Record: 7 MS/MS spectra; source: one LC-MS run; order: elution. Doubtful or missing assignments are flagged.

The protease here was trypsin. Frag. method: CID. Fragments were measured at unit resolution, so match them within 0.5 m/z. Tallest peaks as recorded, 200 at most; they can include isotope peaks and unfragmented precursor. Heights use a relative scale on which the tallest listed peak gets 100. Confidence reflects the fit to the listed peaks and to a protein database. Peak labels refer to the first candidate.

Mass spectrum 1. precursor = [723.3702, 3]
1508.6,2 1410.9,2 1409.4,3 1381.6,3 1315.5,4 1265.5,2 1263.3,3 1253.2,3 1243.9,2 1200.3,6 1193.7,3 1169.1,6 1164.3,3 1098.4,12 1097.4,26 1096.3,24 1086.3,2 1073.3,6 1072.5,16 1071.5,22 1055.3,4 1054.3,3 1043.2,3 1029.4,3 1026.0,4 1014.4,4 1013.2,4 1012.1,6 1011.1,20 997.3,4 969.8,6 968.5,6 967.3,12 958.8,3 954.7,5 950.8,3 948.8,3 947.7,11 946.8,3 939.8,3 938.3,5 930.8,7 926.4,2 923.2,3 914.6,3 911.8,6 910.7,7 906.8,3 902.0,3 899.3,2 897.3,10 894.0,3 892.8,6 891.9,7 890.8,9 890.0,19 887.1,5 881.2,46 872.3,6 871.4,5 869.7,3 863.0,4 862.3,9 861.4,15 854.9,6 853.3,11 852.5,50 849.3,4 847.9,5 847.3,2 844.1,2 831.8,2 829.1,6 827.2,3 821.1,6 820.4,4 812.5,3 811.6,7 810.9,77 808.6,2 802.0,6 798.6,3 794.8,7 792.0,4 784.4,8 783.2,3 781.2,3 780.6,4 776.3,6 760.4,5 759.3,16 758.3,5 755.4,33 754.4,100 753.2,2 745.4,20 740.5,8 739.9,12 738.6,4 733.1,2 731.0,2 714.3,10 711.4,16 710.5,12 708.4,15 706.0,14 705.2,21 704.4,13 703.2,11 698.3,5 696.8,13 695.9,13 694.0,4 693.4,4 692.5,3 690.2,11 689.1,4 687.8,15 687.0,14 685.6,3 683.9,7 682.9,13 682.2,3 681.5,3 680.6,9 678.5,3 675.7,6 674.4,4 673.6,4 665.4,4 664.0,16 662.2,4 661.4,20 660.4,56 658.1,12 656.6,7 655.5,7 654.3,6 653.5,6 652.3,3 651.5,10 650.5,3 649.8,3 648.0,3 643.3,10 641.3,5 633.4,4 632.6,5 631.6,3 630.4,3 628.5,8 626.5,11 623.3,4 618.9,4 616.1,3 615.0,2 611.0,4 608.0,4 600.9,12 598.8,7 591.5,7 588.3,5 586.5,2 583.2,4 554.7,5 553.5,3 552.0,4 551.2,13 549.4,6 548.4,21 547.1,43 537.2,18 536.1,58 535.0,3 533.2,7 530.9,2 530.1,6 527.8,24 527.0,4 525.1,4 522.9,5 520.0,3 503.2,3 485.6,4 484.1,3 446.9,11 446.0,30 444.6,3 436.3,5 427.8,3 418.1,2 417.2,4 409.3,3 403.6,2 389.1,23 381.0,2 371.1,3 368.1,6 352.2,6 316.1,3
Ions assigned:
389.1 → y(3)+
446.0 → y(4)+
547.1 → y(5)+
660.4 → y(6)+
759.3 → y(7)+
1071.5 → y(10)+
536.1 → y(10)++
600.9 → y(11)++
1315.5 → y(12)+
658.1 → y(12)++
551.2 → b(6)+
967.3 → b(10)+
1096.3 → b(11)+
705.2 → b(14)++
754.4 → b(15)++
810.9 → b(16)++
861.4 → b(17)++
890.0 → b(18)++
1011.1 → b(20)++
695.9 → b(14)-H2O++
745.4 → b(15)-H2O++
852.5 → b(9)+ or b(17)-H2O++
881.2 → b(18)-H2O++ or b(18)-NH3++
446.9 → y(4)+ 13C
552.0 → b(6)+ 13C
661.4 → y(6)+ 13C
760.4 → y(7)+ 13C
968.5 → b(10)+ 13C
1072.5 → y(10)+ 13C
Proposed sequence: HGIGSVTSIDEPSQVITGNQK picked at isotope +1
ID confidence: probable, 90%
Next best: nothing close
PTMs: none | Matched intensity: 44%

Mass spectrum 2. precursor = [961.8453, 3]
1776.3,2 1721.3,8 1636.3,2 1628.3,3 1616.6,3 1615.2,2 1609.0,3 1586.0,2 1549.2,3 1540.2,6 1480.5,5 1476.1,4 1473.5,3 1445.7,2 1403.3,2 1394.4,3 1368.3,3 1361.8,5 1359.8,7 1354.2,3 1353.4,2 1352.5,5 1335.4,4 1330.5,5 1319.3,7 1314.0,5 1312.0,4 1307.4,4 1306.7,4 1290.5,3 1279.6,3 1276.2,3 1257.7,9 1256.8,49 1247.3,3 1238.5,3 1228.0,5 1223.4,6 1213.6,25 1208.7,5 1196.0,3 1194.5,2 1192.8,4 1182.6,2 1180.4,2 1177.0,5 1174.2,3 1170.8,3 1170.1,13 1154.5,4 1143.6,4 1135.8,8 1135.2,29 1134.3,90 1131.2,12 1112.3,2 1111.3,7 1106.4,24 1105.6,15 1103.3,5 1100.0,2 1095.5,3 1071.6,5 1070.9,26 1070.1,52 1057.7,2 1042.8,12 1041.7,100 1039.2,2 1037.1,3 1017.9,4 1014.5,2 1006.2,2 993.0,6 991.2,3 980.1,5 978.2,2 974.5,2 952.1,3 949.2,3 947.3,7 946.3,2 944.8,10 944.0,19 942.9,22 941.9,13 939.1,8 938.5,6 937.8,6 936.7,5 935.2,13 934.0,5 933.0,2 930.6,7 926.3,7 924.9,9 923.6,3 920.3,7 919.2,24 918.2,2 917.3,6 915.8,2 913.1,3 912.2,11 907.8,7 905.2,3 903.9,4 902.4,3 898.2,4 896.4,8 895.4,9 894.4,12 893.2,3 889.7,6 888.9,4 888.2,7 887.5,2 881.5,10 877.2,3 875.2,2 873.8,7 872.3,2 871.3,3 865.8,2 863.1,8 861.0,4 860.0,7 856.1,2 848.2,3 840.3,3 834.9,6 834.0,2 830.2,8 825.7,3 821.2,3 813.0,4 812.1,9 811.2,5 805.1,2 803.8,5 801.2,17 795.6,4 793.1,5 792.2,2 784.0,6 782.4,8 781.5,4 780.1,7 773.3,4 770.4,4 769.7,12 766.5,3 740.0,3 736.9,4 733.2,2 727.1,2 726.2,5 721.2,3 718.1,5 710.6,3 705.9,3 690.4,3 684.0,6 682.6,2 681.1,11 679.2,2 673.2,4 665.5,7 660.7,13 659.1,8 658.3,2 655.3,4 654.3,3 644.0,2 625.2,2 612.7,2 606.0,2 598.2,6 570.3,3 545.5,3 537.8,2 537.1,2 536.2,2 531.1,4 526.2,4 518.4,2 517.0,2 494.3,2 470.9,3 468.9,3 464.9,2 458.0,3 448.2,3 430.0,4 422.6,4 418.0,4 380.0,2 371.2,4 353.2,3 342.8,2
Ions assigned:
1361.8 → y(12)+
1041.7 → y(19)++
1070.1 → y(20)++
1105.6 → y(21)++
1134.3 → y(22)++
1256.8 → y(25)++
371.2 → b(4)+
919.2 → b(20)-H2O++
801.2 → b(10)+ or b(18)-H2O++
1170.1 → y(23)++ or b(24)++
Proposed sequence: VTAVSSAGAGPPAVLDQPVHIQEITEAPK picked at isotope +1
ID confidence: favoured, 70%
Next best: VTAVSSAGAGPPAVLDQ(deam)PVHIQEITEAPK - outside chance, 15%
A deamidated peptide is hard to tell from a heavier isotope of the unmodified one.

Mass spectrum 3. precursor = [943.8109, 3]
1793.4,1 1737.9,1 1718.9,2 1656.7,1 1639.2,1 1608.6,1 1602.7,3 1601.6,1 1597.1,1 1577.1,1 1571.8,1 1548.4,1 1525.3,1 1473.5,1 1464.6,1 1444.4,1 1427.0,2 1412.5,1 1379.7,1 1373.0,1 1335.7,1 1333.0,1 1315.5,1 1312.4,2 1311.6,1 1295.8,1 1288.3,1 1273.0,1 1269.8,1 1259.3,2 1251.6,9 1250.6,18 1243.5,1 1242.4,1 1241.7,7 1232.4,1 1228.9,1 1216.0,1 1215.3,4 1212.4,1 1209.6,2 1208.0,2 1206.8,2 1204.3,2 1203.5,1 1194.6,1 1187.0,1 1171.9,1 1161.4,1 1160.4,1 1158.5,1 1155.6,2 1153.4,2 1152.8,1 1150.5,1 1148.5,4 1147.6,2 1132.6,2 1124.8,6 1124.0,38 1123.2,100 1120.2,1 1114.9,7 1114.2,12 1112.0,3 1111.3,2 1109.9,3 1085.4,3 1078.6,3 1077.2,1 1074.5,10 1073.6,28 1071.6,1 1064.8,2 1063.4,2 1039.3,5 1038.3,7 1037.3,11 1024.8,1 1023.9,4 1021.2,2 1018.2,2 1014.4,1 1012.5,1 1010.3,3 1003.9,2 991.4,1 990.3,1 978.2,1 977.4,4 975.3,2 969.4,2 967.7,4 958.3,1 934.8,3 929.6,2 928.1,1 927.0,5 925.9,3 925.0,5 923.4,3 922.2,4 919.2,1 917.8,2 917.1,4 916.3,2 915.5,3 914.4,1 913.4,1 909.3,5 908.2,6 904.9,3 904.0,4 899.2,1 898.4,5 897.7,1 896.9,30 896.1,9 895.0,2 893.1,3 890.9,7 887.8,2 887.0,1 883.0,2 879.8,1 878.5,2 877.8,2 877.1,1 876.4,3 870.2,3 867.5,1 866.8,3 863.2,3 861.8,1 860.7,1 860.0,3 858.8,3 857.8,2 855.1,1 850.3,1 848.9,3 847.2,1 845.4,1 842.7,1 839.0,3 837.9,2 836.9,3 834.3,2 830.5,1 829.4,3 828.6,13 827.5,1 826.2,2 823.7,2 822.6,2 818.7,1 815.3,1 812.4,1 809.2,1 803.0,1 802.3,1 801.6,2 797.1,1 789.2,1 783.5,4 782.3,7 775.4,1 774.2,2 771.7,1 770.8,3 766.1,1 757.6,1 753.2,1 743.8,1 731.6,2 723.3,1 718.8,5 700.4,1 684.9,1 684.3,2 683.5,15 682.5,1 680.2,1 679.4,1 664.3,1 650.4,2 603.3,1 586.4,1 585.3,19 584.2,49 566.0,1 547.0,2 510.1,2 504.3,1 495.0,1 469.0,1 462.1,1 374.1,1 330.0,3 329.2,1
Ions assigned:
584.2 → y(6)+
683.5 → y(7)+
782.3 → y(8)+
896.9 → y(17)++
1037.3 → b(10)+
1023.9 → b(19)++
1073.6 → b(20)++
1123.2 → b(21)++
1250.6 → b(24)++
1114.2 → b(21)-H2O++
585.3 → y(6)+ 13C
1038.3 → b(10)+ 13C
Proposed sequence: HGLSDPSEITPPIQAQDM(ox)IVVPSAPGR picked at isotope +1
ID confidence: favoured, 65%
Next best: nothing close

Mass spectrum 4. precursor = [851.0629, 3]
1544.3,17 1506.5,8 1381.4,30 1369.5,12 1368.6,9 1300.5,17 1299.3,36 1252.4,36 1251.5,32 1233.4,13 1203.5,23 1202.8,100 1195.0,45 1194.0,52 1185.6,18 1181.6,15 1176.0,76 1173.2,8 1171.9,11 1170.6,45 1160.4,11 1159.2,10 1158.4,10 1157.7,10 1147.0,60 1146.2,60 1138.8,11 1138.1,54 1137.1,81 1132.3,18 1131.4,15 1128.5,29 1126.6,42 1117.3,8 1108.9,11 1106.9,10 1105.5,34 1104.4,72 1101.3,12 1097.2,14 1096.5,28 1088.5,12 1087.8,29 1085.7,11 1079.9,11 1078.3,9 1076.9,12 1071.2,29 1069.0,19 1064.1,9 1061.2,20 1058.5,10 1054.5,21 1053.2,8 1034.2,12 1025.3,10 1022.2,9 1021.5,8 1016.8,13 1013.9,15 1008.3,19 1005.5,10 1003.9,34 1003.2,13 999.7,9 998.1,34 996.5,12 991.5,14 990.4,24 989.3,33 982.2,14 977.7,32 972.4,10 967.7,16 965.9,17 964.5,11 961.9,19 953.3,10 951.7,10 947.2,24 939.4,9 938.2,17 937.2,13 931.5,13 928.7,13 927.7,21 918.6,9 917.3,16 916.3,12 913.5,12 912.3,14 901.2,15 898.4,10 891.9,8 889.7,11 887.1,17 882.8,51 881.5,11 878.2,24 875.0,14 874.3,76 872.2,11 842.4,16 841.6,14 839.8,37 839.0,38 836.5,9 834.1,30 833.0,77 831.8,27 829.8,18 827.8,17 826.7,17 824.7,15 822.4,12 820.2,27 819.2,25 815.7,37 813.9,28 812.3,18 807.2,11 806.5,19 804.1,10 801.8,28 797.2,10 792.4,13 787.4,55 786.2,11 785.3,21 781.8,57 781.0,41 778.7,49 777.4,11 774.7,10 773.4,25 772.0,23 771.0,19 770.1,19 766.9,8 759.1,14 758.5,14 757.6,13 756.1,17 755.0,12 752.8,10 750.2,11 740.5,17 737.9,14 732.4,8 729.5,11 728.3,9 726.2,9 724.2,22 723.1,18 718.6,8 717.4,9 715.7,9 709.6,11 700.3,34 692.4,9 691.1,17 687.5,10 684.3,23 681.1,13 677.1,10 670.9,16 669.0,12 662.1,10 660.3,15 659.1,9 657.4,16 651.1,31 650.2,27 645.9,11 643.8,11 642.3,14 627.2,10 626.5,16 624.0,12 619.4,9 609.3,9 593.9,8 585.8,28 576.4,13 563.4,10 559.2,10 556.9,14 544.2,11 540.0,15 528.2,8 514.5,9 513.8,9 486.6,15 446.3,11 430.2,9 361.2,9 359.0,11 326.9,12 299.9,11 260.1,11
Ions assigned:
260.1 → y(2)+
430.2 → y(4)+
544.2 → y(5)+
659.1 → y(6)+
787.4 → y(7)+
874.3 → y(8)+
989.3 → y(9)+
1104.4 → y(10)+
1251.5 → y(11)+
740.5 → y(13)++
797.2 → y(14)++
1176.0 → y(21)++
1170.6 → b(11)+
585.8 → b(11)++
1299.3 → b(12)+
781.8 → b(14)++
839.0 → b(15)++
882.8 → b(16)++
1003.9 → b(18)++
1096.5 → b(20)++
1146.2 → b(21)++
1202.8 → b(22)++
990.4 → y(9)+ 13C
1105.5 → y(10)+ 13C
1300.5 → b(12)+ 13C
Proposed sequence: SIVN(deam)NGHSFNVEFDDSQDNAVLK picked at isotope +1
ID confidence: outside chance, 35%
Next best: SIVN(deam)N(deam)GHSFNVEFDDSQDNAVLK - outside chance, 30%; SIVNN(deam)GHSFN(deam)VEFDDSQDNAVLK - outside chance, 10%; SIVN(deam)NGHSFN(deam)VEFDDSQDNAVLK - outside chance, 10%

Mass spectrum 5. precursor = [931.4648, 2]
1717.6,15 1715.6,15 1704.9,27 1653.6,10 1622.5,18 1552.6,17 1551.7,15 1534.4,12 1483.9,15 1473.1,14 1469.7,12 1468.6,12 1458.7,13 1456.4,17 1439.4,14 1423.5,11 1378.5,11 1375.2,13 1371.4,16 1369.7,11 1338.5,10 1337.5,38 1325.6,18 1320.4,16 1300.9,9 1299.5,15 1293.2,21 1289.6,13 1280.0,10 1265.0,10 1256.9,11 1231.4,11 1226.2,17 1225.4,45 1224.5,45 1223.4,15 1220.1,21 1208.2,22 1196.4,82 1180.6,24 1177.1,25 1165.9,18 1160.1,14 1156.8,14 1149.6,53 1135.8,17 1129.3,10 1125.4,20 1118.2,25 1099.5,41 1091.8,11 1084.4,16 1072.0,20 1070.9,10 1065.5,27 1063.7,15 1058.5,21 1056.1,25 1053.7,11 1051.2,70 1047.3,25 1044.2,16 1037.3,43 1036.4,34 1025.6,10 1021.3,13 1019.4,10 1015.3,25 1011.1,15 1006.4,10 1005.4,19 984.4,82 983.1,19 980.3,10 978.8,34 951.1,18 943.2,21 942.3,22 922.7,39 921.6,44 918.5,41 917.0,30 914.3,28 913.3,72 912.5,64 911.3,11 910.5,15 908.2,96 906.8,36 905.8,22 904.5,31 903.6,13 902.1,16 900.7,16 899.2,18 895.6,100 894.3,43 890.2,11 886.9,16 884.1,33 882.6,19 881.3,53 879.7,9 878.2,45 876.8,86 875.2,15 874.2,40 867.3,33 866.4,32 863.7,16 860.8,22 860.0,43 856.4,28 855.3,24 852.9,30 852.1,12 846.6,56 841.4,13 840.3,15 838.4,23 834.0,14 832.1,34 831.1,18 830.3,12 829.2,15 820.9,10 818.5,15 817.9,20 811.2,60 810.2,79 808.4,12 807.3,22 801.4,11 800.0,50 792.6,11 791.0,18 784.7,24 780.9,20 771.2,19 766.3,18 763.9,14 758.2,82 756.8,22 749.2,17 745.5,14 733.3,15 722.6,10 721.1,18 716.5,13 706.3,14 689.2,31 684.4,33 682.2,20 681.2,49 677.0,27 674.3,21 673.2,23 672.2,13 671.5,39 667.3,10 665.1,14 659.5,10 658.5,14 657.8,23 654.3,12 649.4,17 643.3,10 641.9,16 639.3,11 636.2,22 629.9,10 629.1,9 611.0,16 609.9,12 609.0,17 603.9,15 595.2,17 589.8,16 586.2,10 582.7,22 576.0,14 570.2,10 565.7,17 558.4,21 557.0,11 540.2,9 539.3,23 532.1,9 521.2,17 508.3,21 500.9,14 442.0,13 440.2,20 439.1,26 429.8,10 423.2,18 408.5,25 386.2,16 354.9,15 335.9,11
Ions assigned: nothing assigned
Proposed sequence: no confident match

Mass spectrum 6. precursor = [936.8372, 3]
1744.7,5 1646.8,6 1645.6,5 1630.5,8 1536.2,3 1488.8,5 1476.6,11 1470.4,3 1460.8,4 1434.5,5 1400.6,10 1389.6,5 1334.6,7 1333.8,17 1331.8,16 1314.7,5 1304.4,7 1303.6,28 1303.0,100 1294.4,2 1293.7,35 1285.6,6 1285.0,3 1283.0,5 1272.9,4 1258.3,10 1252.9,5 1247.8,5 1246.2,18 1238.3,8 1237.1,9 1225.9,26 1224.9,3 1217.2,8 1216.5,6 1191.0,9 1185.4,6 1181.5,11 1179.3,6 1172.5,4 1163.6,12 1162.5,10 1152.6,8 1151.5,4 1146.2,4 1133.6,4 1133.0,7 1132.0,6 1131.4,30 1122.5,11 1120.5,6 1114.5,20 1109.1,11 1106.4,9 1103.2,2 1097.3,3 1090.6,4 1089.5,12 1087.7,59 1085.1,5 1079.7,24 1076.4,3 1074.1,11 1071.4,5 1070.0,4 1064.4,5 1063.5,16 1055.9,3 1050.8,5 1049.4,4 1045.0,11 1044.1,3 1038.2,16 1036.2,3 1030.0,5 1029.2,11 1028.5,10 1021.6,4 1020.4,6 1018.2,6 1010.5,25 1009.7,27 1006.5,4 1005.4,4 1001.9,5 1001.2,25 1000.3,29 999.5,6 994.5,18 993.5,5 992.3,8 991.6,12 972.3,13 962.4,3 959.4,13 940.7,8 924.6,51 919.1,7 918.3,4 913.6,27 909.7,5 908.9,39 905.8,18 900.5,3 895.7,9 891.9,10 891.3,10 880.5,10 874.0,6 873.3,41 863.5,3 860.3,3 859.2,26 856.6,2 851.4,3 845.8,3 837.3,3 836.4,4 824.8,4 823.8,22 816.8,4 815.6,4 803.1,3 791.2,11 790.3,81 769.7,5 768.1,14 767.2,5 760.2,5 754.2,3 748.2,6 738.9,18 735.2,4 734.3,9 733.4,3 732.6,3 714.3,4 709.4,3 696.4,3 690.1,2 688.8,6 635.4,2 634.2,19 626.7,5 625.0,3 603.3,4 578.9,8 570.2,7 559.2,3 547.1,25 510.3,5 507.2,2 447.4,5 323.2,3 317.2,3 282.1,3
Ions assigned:
547.1 → y(5)+
634.2 → y(6)+
790.3 → y(8)+
891.3 → y(9)+
992.3 → y(10)+
1063.5 → y(11)+
1162.5 → y(12)+
972.3 → y(21)++
1079.7 → y(23)++
1151.5 → y(25)++
768.1 → y(25)+++
1049.4 → b(10)+
1120.5 → b(11)+
823.8 → b(17)++
1744.7 → b(18)+
873.3 → b(18)++
908.9 → b(19)++
959.4 → b(20)++
1009.7 → b(21)++
1038.2 → b(22)++
1087.7 → b(23)++
1131.4 → b(24)++
1181.5 → b(25)++
1246.2 → b(26)++
1303.0 → b(27)++
734.3 → b(7)-NH3+
1237.1 → b(26)-H2O++
1293.7 → b(27)-H2O++
1029.2 → y(22)++ or b(22)-H2O++
735.2 → b(7)-NH3+ 13C
791.2 → y(8)+ 13C
1064.4 → y(11)+ 13C
Proposed sequence: NMLFSGTNIAAGKAVGIVATTGVSTEIGK picked at isotope +1
ID confidence: uncertain, 40%
Next best: NMLFSGTN(deam)IAAGKAVGIVATTGVSTEIGK - outside chance, 10%; N(deam)MLFSGTNIAAGKAVGIVATTGVSTEIGK - outside chance, 10%

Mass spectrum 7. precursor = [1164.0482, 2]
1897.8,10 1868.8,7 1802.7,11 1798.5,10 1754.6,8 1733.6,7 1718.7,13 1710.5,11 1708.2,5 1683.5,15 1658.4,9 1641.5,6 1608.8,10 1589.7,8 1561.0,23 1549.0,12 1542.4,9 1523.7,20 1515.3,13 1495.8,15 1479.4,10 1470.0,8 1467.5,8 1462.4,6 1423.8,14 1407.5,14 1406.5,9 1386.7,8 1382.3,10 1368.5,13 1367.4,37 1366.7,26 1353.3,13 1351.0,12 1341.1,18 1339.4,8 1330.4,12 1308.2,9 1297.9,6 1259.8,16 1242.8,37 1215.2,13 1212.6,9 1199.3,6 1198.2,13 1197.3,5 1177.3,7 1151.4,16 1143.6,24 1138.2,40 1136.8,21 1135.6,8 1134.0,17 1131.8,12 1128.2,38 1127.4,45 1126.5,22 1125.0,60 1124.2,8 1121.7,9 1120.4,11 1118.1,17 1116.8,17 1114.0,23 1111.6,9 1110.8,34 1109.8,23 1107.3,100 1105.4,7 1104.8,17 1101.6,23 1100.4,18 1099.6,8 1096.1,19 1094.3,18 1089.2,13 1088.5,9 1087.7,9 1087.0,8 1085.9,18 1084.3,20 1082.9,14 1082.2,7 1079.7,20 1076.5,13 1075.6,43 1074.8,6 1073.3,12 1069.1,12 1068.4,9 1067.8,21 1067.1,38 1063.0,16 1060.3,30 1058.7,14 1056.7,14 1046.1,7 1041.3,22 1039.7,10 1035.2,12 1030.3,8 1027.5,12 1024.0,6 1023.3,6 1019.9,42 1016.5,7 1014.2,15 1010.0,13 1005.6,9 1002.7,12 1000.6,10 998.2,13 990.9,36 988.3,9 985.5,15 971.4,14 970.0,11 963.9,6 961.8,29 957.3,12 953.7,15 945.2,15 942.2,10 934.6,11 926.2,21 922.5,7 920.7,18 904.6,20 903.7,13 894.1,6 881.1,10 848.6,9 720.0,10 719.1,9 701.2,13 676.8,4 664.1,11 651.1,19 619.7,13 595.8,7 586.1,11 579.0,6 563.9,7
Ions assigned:
1366.7 → y(12)+
1868.8 → y(16)+
1259.8 → b(11)+
1000.6 → b(9)-NH3+
Proposed sequence: NTEINFQLGIEFDEVTADDR picked at isotope +1
ID confidence: outside chance, 25%
Next best: nothing close